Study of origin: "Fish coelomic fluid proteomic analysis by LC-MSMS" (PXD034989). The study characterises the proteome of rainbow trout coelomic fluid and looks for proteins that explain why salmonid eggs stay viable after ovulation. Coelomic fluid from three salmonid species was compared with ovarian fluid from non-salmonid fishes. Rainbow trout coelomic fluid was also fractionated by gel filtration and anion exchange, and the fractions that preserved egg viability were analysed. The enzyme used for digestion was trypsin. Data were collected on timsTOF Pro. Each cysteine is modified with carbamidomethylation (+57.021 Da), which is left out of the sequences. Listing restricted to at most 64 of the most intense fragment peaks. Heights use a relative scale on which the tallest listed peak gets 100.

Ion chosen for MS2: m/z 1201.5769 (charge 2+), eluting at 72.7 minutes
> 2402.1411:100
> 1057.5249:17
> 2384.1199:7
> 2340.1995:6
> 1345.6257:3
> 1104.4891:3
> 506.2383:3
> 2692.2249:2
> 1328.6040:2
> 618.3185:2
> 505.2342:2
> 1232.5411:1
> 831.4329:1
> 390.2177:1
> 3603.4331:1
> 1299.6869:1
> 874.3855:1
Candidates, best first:
  GEALTEEM(ox)NIQLPENVIDGSAR, probable, 90%
Mods: oxidation on M8; Theoretical neutral mass: 2401.1431 Da; Precursor mass error: -1.6 ppm; Matched intensity: 85%; Cleavages seen: 6 of 21; Neutral mass: 2401.139 Da
Fragment assignments:
ion	m/z
y5	505.2342
y6	618.3185
y8	831.4329
y10	1057.5249
b10	1104.4891
b11	1232.5411
b12-NH3	1328.6040
b12	1345.6257
precursor	2402.1411